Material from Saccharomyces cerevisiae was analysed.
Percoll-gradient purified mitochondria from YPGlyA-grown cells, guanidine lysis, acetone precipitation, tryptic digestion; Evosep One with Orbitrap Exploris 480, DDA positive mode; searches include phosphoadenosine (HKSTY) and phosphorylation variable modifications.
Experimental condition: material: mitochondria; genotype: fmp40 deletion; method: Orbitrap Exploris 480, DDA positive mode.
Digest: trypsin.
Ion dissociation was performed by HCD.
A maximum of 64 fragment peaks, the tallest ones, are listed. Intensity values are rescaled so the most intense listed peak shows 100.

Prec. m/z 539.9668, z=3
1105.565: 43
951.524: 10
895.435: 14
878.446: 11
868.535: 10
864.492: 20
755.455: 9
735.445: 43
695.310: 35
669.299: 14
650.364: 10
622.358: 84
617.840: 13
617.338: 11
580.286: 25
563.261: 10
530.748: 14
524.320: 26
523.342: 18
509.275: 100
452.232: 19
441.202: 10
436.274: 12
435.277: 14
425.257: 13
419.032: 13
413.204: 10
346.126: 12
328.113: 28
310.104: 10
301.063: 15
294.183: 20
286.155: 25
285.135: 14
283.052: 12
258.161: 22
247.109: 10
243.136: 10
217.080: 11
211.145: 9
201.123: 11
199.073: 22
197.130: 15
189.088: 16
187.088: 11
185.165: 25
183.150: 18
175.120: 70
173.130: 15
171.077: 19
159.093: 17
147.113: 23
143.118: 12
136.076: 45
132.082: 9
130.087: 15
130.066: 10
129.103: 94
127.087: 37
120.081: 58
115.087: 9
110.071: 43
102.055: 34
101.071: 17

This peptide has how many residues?
13 residues in total.

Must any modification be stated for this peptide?
None.

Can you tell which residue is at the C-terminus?
R (arginine).

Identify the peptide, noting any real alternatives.
VWVKPLSIDQYNR (very strong)

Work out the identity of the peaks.
175.120 is y1 +R, 452.232 is y3 +YN, 580.286 is y4 +Q, 695.310 is y5 +D, 895.435 is y7 +SI, 1105.565 is y9 +PL, 617.338 is y10++ +K, 286.155 is b2 +VW, 563.261 is y4-NH3, 258.161 is a2, 101.071 is imm. Q, 136.076 is imm. Y, 159.093 is imm. W, 617.840 is y10++ M+1